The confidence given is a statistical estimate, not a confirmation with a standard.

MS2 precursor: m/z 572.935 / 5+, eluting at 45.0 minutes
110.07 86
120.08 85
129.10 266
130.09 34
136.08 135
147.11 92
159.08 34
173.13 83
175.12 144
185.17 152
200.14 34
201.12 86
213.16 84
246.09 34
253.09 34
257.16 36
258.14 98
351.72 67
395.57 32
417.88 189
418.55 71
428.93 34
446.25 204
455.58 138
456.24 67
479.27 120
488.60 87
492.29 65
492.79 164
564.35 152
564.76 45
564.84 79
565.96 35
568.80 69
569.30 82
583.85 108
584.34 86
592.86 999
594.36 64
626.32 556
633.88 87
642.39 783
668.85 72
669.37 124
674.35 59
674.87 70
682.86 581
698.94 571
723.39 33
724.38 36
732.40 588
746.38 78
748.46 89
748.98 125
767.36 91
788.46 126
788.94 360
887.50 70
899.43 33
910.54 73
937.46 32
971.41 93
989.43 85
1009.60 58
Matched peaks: 147.11 [y1]; 564.35 [y10^2]; 592.86 [y11^2]; 395.57 [y11^3]; 642.39 [y12^2]; 698.94 [y13^2]; 748.46 [y14^2]; 568.80 [b10^2]; 626.32 [b11^2]; 417.88 [b11^3]; 682.86 [b12^2]; 455.58 [b12^3]; 732.40 [b13^2]; 488.60 [b13^3]; 788.94 [b14^2]; 129.10 [y1-H2O]; 130.09 [y1-NH3]; 257.16 [y2-H2O]; 258.14 [y2-NH3]; 583.85 [y11-H2O^2]; 584.34 [y11-NH3^2]; 633.88 [y12-NH3^2]; 674.35 [b12-NH3^2]; 723.39 [b13-H2O^2]; 159.08 [a2]; 185.17 [int IV-CO]; 200.14 [int AK]; 213.16 [int IV]; 253.09 [int HD]; 110.07 [immonium H]; 569.30 [b10^2 iso1]
Candidates, best first:
1) DAKLDKSQIHDIVLVGGSTRIPKIQK as its M+1 isotope, probability 90%
Mods: none; Calculated mass: 2858.6342 Da; Backbone bonds with an ion: 8 of 25; Source protein: Heat shock cognate 71 kDa protein (HSPA8, P11142); Taxon: Homo sapiens; Neutral mass: 2859.639 Da (M+1 peak)

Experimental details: Species of origin: Homo sapiens. Enzyme: trypsin. Ion dissociation was performed by HCD.